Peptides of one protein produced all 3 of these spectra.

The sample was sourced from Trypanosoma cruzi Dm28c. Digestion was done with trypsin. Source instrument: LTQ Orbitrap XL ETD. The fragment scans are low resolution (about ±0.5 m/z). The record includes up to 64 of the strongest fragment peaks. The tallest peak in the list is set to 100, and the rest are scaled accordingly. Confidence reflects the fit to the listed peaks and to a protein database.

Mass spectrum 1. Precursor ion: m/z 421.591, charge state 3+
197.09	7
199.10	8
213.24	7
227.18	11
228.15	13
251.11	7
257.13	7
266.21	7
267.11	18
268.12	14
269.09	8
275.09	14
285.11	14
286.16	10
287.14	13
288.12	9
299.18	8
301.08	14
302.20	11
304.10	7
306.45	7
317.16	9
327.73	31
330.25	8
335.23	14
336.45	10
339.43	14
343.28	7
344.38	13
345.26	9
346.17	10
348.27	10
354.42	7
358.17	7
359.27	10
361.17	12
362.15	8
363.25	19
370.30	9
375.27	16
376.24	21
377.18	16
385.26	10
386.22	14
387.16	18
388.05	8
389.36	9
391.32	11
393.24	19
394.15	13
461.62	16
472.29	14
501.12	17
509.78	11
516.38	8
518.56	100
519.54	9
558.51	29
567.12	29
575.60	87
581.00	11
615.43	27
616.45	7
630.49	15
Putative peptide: LNNLLQHIAVK (prob. 98%)
Peak assignments: 317.16 [y3], 348.27 [y6^2], 518.56 [y9^2], 575.60 [y10^2]

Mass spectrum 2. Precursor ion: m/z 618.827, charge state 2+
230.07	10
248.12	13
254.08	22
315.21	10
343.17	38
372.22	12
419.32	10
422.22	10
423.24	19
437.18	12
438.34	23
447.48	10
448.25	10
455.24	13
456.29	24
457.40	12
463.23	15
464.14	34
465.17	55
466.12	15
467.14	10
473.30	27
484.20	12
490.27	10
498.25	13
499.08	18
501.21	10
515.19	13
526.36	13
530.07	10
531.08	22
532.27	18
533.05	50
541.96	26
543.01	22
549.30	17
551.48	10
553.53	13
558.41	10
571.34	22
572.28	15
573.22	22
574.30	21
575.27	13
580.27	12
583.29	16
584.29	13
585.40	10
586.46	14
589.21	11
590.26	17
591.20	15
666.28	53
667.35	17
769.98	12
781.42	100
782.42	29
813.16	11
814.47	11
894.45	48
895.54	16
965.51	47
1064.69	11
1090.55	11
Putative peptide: ATVAIDGSVFEK (prob. 99%)
Peak assignments: 423.24 [y3], 666.28 [y6], 781.42 [y7], 894.45 [y8], 965.51 [y9], 1064.69 [y10], 533.05 [y10^2], 583.29 [y11^2], 343.17 [b4], 456.29 [b5], 571.34 [b6], 814.47 [b9], 1090.55 [b11], 254.08 [b3-H2O], 438.34 [b5-H2O], 315.21 [a4], 667.35 [y6 iso1], 782.42 [y7 iso1], 895.54 [y8 iso1]

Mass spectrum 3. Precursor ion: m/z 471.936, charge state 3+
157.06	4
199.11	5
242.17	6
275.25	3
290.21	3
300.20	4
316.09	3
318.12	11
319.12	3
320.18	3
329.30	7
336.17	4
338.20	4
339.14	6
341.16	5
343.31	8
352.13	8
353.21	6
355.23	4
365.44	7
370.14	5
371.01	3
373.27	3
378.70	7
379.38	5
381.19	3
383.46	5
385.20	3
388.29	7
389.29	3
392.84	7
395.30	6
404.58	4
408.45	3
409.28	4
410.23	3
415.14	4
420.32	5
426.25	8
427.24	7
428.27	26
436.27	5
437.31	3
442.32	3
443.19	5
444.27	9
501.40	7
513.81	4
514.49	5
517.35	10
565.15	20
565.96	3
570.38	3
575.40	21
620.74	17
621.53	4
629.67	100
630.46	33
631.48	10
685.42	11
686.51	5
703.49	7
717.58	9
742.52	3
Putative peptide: GVEGKDVVELLQK (prob. 99%)
Peak assignments: 275.25 [y2], 388.29 [y3], 501.40 [y4], 630.46 [y5], 565.15 [y10^2], 629.67 [y11^2], 157.06 [b2], 685.42 [b7], 631.48 [y5 iso1], 686.51 [b7 iso1]

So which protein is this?
Phosphotransferase (TCDM_04644, V5BQ43).

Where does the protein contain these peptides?
LNNLLQHIAVK (5-15), GVEGKDVVELLQK (185-197), ATVAIDGSVFEK (414-425).

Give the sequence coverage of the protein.
36 of 471 residues; coverage 8%.